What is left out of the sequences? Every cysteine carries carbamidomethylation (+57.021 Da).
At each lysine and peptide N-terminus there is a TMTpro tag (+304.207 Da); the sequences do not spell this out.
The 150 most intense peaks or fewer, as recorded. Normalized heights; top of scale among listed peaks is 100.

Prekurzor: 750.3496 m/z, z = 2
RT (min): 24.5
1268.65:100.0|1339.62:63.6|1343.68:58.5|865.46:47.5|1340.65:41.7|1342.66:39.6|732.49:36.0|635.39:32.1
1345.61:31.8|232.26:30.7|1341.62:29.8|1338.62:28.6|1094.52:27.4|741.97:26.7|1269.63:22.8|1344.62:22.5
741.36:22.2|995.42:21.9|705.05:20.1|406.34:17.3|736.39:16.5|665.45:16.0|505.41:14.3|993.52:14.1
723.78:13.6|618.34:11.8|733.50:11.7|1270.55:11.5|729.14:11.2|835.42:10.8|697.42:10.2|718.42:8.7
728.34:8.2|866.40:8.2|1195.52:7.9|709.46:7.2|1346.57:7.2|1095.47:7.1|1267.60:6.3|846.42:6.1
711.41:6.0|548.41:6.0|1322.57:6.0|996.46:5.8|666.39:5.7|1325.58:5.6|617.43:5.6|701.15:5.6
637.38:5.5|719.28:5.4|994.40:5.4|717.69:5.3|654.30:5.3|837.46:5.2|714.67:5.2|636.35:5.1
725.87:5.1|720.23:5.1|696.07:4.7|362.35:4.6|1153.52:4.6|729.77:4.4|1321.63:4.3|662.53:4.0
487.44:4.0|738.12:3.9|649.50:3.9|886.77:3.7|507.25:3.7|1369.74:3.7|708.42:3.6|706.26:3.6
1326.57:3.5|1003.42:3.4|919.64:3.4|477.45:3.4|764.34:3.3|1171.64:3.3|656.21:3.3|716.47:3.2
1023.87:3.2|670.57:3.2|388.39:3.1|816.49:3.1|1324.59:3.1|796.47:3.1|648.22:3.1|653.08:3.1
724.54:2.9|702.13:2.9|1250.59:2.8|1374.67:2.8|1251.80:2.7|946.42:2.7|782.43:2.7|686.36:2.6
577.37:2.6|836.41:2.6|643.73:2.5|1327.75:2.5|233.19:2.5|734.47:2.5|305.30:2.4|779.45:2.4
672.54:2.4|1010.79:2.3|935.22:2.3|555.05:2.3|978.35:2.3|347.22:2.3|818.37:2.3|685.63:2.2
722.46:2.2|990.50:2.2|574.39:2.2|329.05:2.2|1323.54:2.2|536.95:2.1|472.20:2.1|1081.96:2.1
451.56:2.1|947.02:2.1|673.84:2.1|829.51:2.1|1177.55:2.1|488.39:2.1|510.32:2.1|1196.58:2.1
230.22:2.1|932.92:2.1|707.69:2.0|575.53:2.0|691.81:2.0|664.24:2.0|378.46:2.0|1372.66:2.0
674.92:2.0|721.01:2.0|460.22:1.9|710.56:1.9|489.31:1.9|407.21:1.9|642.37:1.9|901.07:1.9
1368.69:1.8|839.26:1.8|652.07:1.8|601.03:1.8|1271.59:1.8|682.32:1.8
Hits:
- TVCAEQCDGR 0.99
Molecular formula: C52[13C]7H99N17[15N]2O22S2
Calculated monoisotopic mass: 1498.6829 Da
Mass error: +1.2 ppm
Share of listed intensity explained: 39%
Bond coverage: 9 of 9
Protein: Receptor tyrosine-protein kinase erbB-4 (Erbb4, Q62956)
Protein positions: 211-220
Residues the ladder does not order: none
Peak assignments: 232.26 = y2, 347.22 = y3, 406.34 = b1, 407.21 = b1+i, 477.45 = a2, 487.44 = b2-H2O, 505.41 = b2, 507.25 = y4, 618.34 = y5-NH3, 635.39 = y5, 636.35 = y5+i, 637.38 = a3, 665.45 = b3, 666.39 = b3+i, 718.42 = b4-H2O, 736.39 = b4, 741.36 = parent-H2O(2+), 764.34 = y6, 818.37 = y7-NH3, 835.42 = y7, 836.41 = y7+i, 865.46 = b5, 866.40 = b5+i, 993.52 = b6, 994.40 = b6+i, 995.42 = y8, 996.46 = y8+i, 1094.52 = y9, 1095.47 = y9+i, 1153.52 = b7, 1250.59 = b8-H2O, 1268.65 = b8, 1269.63 = b8+i, 1325.58 = b9, 1326.57 = b9+i

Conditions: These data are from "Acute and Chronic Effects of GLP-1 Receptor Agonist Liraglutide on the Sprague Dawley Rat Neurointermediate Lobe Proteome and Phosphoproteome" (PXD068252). Organism: Rattus norvegicus. Trypsin digestion, TMTpro 16-plex labelling, high pH reversed-phase fractionation (20 fractions), optional TiO2/FeNTA phosphopeptide enrichment, nano-LC-MS/MS on Orbitrap Fusion Lumos. Experimental condition: material: neurointermediate lobe of pituitary; strain: Sprague Dawley; fraction: 10. Peptides were generated by digestion with trypsin. The spectra come from Orbitrap Fusion Lumos, and fragmentation was by CID. Low-resolution MS/MS; allow 0.5 m/z on fragment masses.